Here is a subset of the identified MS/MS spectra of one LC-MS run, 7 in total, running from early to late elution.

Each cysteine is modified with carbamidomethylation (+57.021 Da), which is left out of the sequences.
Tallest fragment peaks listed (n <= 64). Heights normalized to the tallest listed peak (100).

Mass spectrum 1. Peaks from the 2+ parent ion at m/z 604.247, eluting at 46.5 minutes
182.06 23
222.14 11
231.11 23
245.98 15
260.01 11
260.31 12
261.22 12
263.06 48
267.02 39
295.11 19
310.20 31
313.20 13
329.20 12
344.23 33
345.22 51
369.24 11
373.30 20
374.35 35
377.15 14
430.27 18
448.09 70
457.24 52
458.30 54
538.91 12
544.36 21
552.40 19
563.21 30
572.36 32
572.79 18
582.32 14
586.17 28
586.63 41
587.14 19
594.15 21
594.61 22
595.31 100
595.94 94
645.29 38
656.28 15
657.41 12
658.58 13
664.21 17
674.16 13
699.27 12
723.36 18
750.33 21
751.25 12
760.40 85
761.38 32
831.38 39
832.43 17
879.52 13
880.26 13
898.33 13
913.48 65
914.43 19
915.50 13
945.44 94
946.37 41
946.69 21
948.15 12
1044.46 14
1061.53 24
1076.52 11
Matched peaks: [(310.20, "y2"), (457.24, "y3"), (544.36, "y4"), (645.29, "y5"), (760.40, "y6"), (831.38, "y7"), (945.44, "y8"), (263.06, "b2"), (377.15, "b3"), (448.09, "b4"), (563.21, "b5"), (664.21, "b6"), (898.33, "b8"), (1061.53, "b9"), (880.26, "b8-H2O"), (595.31, "p-H2O++"), (761.38, "y6 iso1"), (832.43, "y7 iso1"), (946.37, "y8 iso1")]
Suggested sequence: DM[Oxidation]NADTSFYK
Assignment confidence: 99%
Alternative assignments: none

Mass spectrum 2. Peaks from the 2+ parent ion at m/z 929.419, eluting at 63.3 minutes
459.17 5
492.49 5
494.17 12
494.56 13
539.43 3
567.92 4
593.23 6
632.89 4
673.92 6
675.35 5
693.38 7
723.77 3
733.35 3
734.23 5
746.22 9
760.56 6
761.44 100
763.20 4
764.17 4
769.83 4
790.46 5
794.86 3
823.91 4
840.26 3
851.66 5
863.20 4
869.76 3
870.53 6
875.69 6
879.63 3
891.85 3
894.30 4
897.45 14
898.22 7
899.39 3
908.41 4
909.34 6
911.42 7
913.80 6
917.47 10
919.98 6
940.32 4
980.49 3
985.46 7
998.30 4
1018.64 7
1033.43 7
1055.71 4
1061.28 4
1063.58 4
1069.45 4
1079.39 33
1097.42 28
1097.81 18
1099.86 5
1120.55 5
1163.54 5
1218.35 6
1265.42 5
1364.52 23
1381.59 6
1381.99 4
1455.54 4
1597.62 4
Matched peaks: [(494.56, "y4"), (593.23, "y5"), (761.44, "y7"), (917.47, "y9"), (1018.64, "y10"), (1381.59, "y13"), (1597.62, "y15"), (840.26, "b7"), (998.30, "b9"), (1097.42, "b10"), (1265.42, "b12"), (1364.52, "b13"), (459.17, "b4-H2O"), (693.38, "b6-H2O"), (980.49, "b9-H2O"), (1079.39, "b10-H2O"), (1069.45, "a10")]
Suggested sequence: LM[Oxidation]SESM[Oxidation]ETGVPAVSMTR
Assignment confidence: 99%
Alternative assignments: none

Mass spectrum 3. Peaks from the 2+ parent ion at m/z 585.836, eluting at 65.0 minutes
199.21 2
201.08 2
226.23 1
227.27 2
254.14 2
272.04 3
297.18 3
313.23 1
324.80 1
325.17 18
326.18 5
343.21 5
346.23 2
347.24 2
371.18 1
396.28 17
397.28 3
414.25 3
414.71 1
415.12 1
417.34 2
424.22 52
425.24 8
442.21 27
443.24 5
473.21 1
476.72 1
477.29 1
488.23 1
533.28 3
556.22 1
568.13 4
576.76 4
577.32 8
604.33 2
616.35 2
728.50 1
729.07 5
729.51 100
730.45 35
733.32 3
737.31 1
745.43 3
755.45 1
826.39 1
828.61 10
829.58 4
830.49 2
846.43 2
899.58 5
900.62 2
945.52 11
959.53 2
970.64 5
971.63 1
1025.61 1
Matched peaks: [(533.28, "y5"), (729.51, "y7"), (828.61, "y8"), (899.58, "y9"), (970.64, "y10"), (272.04, "b3"), (343.21, "b4"), (442.21, "b5"), (254.14, "b3-H2O"), (325.17, "b4-H2O"), (424.22, "b5-H2O"), (414.25, "a5"), (576.76, "p-H2O++"), (443.24, "b5 iso1"), (730.45, "y7 iso1"), (829.58, "y8 iso1"), (900.62, "y9 iso1"), (971.63, "y10 iso1")]
Suggested sequence: EAAAVPVSVLSK
Assignment confidence: 99%
Alternative assignments: none

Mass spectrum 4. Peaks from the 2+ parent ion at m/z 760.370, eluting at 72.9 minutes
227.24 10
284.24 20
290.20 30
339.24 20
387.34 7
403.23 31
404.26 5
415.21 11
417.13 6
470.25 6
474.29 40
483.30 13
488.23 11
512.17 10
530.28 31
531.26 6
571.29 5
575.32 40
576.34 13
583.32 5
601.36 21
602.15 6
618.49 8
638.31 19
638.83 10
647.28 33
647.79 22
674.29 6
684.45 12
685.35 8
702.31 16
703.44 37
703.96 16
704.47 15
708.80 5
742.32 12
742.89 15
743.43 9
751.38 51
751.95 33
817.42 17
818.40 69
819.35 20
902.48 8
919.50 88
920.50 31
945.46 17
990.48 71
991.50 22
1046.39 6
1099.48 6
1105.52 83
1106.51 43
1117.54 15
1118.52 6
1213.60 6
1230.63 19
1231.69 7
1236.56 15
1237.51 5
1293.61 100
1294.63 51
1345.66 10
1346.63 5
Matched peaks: [(290.20, "y2"), (403.23, "y3"), (474.29, "y4"), (575.32, "y5"), (703.44, "y6"), (818.40, "y7"), (919.50, "y8"), (990.48, "y9"), (1105.52, "y10"), (1236.56, "y11"), (1293.61, "y12"), (647.28, "y12++"), (703.96, "y13++"), (227.24, "b2"), (284.24, "b3"), (415.21, "b4"), (530.28, "b5"), (601.36, "b6"), (702.31, "b7"), (817.42, "b8"), (945.46, "b9"), (1046.39, "b10"), (1117.54, "b11"), (1230.63, "b12"), (1345.66, "b13"), (902.48, "y8-NH3"), (638.31, "y12-H2O++"), (512.17, "b5-H2O"), (583.32, "b6-H2O"), (684.45, "b7-H2O"), (1099.48, "b11-H2O"), (1213.60, "b12-NH3"), (387.34, "a4"), (674.29, "a7"), (751.38, "p-H2O++"), (404.26, "y3 iso1"), (531.26, "b5 iso1"), (576.34, "y5 iso1"), (819.35, "y7 iso1"), (920.50, "y8 iso1"), (991.50, "y9 iso1"), (1106.51, "y10 iso1"), (1118.52, "b11 iso1"), (1231.69, "b12 iso1"), (1237.51, "y11 iso1"), (1294.63, "y12 iso1"), (1346.63, "b13 iso1")]
Suggested sequence: LIGMDATDQTAIDR
Assignment confidence: 99%
Alternative assignments: none

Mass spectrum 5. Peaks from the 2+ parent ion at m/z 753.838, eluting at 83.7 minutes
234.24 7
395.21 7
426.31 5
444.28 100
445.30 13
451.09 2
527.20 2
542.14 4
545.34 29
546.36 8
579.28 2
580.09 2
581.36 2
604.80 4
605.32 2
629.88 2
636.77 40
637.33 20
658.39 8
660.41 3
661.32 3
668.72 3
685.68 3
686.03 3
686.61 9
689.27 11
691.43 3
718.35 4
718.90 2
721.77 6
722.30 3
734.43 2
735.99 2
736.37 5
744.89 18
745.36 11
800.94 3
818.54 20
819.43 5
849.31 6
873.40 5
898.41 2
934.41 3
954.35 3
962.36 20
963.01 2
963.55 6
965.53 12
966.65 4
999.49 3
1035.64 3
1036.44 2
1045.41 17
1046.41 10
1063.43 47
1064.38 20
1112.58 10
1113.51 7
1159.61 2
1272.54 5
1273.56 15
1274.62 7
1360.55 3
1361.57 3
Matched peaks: [(234.24, "y2"), (444.28, "y4"), (545.34, "y5"), (658.39, "y6"), (818.54, "y7"), (965.53, "y8"), (1112.58, "y9"), (1272.54, "y10"), (636.77, "y10++"), (718.35, "y11++"), (395.21, "b3"), (542.14, "b4"), (689.27, "b5"), (849.31, "b6"), (962.36, "b7"), (1063.43, "b8"), (1273.56, "b10"), (1360.55, "b11"), (426.31, "y4-H2O"), (1045.41, "b8-H2O"), (661.32, "a5"), (934.41, "a7"), (744.89, "p-H2O++"), (445.30, "y4 iso1"), (546.36, "y5 iso1"), (819.43, "y7 iso1"), (966.65, "y8 iso1"), (1046.41, "b8-H2O iso1"), (1064.38, "b8 iso1"), (1113.51, "y9 iso1"), (1274.62, "b10 iso1"), (1361.57, "b11 iso1")]
Suggested sequence: AYCM[Oxidation]FCLTPISK
Assignment confidence: 99%
Alternative assignments: none

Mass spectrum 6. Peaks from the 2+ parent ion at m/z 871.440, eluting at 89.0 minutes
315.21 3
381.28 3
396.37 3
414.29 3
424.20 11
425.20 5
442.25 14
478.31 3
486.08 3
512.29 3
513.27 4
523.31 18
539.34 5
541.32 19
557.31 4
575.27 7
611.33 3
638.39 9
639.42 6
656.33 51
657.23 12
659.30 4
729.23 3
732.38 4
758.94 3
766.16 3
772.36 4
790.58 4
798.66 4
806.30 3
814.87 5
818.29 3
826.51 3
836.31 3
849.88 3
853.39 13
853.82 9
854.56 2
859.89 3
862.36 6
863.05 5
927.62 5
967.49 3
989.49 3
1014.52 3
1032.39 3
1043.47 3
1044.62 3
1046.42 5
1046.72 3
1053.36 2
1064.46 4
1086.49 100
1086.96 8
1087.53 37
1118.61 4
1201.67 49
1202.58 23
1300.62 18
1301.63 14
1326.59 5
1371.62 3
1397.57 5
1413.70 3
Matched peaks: [(575.27, "y5"), (989.49, "y9"), (1086.49, "y10"), (1201.67, "y11"), (1300.62, "y12"), (1413.70, "y13"), (442.25, "b5"), (541.32, "b6"), (656.33, "b7"), (315.21, "y3-H2O"), (557.31, "y5-H2O"), (424.20, "b5-H2O"), (523.31, "b6-H2O"), (638.39, "b7-H2O"), (414.29, "a5"), (513.27, "a6"), (657.23, "b7 iso1"), (1202.58, "y11 iso1"), (1301.63, "y12 iso1")]
Suggested sequence: AGVTLVDPPEGMELSAR
Assignment confidence: 90%
Alternative assignments: none

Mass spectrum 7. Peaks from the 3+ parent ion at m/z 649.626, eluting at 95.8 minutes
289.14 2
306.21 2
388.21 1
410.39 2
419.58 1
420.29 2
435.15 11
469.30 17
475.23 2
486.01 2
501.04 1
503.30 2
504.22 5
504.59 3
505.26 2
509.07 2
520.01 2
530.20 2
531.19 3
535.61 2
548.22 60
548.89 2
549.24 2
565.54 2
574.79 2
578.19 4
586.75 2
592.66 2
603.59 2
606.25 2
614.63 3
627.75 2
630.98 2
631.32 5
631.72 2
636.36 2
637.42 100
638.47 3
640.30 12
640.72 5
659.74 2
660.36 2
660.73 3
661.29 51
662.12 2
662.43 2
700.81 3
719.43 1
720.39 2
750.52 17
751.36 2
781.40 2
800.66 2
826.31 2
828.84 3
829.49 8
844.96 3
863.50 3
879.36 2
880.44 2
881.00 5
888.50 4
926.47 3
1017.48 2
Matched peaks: [(469.30, "b5-NH3")]
Suggested sequence: AGELDWQDVEDADLNTR
Assignment confidence: 90%
Alternative assignments: none

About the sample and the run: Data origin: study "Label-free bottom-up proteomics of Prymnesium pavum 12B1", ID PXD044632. Origin (species): Prymnesium parvum. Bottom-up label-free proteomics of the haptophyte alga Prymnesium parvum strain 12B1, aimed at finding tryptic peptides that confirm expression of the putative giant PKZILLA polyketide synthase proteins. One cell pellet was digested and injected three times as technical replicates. Conditions of this sample: strain: 12B1; material: lyophilized cell pellet; extract: tryptic peptides (urea/SDS lysate). Peptides were generated by digestion with trypsin. MS/MS on Orbitrap Fusion, fragmentation by CID. MS2 resolution: low (0.5 m/z tolerance).